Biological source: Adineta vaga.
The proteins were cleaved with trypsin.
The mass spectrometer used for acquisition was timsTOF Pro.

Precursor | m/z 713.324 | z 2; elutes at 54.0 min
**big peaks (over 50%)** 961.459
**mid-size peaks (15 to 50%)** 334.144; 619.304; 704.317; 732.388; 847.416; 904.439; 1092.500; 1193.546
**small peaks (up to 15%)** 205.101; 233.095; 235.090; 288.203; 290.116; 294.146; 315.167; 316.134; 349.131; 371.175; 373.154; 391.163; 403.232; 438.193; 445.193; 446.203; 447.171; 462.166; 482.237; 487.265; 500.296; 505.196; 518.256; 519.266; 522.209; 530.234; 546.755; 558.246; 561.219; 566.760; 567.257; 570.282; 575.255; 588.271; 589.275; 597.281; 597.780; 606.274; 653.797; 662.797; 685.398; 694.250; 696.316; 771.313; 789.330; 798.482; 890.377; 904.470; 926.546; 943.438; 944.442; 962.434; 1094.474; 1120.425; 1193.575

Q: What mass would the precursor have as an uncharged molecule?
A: 1424.633 Da, the result of (m/z minus 1.00728) times 2.

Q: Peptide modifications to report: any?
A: No reportable modification.

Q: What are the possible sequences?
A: TMTMGGELSDDLR
Chance of being right: 99%

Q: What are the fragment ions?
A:
205.101: a2
233.095: b2
288.203: y2
290.116: internal TMG
316.134: b3-H2O
334.144: b3
403.232: y3
445.193: internal ELSD
447.171: b4-H2O
518.256: y4
522.209: b5
546.755: y10++
561.219: b6-H2O
597.281: y11++
597.780: y11++ isotope
653.797: y12-H2O++
662.797: y12++
704.317: p-H2O++
847.416: y7
890.377: b9-H2O
904.439: y8
943.438: y9-H2O
944.442: y9-NH3
961.459: y9
1092.500: y10
1120.425: b11-H2O
1193.546: y11

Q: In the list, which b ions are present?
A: b2, b3 and b5.

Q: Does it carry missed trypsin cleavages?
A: No missed sites.

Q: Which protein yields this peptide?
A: SAGA-associated factor 11 (XAT740_LOCUS48781, A0A816BHE9, Adineta ricciae), residues 216 to 228 (other genes whose proteins hold it: 2).